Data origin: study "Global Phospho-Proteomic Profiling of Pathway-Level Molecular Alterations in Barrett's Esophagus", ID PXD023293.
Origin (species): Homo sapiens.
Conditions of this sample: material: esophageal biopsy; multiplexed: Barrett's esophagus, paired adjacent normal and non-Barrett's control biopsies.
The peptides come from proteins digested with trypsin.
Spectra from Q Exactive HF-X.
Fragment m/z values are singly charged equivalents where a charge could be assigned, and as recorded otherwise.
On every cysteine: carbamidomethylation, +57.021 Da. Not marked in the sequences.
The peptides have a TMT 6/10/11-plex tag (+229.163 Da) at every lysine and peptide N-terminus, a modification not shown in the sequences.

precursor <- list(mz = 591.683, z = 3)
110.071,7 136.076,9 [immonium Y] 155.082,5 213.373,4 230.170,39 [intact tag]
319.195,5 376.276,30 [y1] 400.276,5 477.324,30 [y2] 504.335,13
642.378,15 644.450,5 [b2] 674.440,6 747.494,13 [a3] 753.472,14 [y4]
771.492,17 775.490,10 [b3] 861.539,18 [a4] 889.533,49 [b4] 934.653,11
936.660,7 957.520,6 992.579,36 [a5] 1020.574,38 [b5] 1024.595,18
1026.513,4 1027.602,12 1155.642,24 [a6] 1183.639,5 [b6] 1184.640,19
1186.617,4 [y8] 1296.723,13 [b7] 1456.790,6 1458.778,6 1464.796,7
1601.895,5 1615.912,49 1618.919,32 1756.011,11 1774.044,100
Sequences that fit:
1. KGMNMYLTK - 99%
Modifications: only the fixed ones
Chemical formula: C71[13C]12H140N15[15N]3O19S2
Theoretical neutral mass: 1772.0297 Da
Share of listed intensity explained: 48%
Cleavages seen: 8 of 8
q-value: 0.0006
Residues the ladder does not order: none